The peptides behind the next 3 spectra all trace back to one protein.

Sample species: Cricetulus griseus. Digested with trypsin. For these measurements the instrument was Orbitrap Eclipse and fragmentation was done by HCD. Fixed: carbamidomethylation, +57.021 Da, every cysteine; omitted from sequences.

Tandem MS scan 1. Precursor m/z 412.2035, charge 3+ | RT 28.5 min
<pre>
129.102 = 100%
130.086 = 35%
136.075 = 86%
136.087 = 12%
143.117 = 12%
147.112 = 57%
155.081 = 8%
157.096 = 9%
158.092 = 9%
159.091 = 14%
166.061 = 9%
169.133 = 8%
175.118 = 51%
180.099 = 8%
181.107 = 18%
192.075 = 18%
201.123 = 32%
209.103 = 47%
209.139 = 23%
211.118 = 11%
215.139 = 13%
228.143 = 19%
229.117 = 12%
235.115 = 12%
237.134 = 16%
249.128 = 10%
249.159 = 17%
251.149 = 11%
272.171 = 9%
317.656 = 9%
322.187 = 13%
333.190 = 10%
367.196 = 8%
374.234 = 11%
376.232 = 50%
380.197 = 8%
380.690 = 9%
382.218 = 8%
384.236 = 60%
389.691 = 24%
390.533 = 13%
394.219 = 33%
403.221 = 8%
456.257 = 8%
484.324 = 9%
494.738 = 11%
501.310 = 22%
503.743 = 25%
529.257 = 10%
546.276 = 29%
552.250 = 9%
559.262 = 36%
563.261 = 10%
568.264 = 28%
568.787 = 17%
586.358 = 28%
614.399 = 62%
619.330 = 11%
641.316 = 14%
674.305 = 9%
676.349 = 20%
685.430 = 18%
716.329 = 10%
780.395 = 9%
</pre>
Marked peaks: 147.112 [y1], 333.190 [y2], 641.316 [y5], 389.691 [y6^2], 503.743 [y8^2], 568.264 [y9^2], 229.117 [b2], 129.102 [y1-H2O], 130.086 [y1-NH3], 494.738 [y8-H2O^2], 559.262 [y9-H2O^2], 201.123 [a2], 159.091 [immonium W]
Top hit: VELDHGHNWK
Chance of being right: 99%

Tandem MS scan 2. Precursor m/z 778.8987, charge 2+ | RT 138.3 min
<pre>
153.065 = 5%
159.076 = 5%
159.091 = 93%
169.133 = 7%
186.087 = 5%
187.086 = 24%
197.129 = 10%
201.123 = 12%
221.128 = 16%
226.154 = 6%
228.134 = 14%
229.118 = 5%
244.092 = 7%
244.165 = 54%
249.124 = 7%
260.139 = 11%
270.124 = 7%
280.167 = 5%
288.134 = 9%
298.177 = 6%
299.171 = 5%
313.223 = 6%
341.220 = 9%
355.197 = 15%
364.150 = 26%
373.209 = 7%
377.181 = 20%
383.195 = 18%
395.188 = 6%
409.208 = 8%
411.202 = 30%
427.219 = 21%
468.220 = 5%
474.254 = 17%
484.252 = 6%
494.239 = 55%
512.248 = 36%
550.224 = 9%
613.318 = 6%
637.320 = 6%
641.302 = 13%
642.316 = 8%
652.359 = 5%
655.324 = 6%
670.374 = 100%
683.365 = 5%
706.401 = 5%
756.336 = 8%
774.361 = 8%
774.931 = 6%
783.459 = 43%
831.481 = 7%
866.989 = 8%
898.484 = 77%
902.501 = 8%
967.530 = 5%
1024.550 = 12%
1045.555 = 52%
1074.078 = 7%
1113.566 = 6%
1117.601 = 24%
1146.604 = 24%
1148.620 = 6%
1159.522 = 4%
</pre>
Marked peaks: 244.165 [y2], 373.209 [y3], 474.254 [y4], 670.374 [y6], 783.459 [y7], 898.484 [y8], 1045.555 [y9], 1146.604 [y10], 411.202 [b3], 512.248 [b4], 226.154 [y2-H2O], 355.197 [y3-H2O], 652.359 [y6-H2O], 494.239 [b4-H2O], 641.302 [b5-H2O], 756.336 [b6-H2O], 197.129 [a2], 484.252 [a4], 201.123 [int VT], 221.128 [int TF-CO], 229.118 [int DL], 249.124 [int TF], 260.139 [int WT-CO], 270.124 [int WT-H2O], 280.167 [int PVT-H2O], 288.134 [int WT], 298.177 [int PVT], 364.150 [int TFD], 427.219 [int PVTE], 550.224 [int WTFD], 159.091 [immonium W]
Top hit: [Gln->pyro-Glu]-QLWTFDLPVTEPK
Chance of being right: 99%

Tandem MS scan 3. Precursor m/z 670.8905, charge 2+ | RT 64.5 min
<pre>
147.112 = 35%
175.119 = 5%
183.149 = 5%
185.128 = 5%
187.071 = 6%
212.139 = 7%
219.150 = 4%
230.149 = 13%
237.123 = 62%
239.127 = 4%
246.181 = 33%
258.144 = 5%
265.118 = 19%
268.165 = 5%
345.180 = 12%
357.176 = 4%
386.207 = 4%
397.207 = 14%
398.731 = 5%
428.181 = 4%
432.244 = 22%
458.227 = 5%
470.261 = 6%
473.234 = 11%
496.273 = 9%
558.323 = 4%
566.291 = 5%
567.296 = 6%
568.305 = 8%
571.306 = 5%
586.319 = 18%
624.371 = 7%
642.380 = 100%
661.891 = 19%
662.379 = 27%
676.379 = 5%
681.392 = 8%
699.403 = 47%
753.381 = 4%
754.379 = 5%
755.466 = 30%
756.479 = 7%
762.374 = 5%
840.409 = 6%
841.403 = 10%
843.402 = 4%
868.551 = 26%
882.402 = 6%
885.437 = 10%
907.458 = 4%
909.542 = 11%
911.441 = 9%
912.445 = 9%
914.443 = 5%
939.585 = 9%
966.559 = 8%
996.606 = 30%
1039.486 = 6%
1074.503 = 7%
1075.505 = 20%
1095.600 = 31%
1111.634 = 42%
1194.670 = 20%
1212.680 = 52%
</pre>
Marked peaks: 147.112 [y1], 246.181 [y2], 432.244 [y4], 642.380 [y6], 755.466 [y7], 868.551 [y8], 939.585 [y9], 996.606 [y10], 1111.634 [y11], 1212.680 [y12], 230.149 [b2], 473.234 [b5], 586.319 [b6], 699.403 [b7], 398.731 [b8^2], 909.542 [b9], 966.559 [b10], 1095.600 [b11], 1194.670 [b12], 624.371 [y6-H2O], 212.139 [b2-H2O], 568.305 [b6-H2O], 681.392 [b7-H2O], 558.323 [a6], 661.891 [p-H2O^2], 662.379 [p-NH3^2], 185.128 [int AL], 187.071 [int GE], 268.165 [int PIG], 357.176 [int DGAL], 397.207 [int PIGE], 496.273 [int PIGEV]
Top hit: KTDGALLPIGEVK
Chance of being right: 99%

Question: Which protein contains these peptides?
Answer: Intercellular adhesion molecule 1 (ICAM1, Q9ERF7).

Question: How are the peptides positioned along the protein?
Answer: VELDHGHNWK (67-76), QLWTFDLPVTEPK (210-222), KTDGALLPIGEVK (430-442).

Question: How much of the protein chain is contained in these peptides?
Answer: 36 of 527 residues (7%).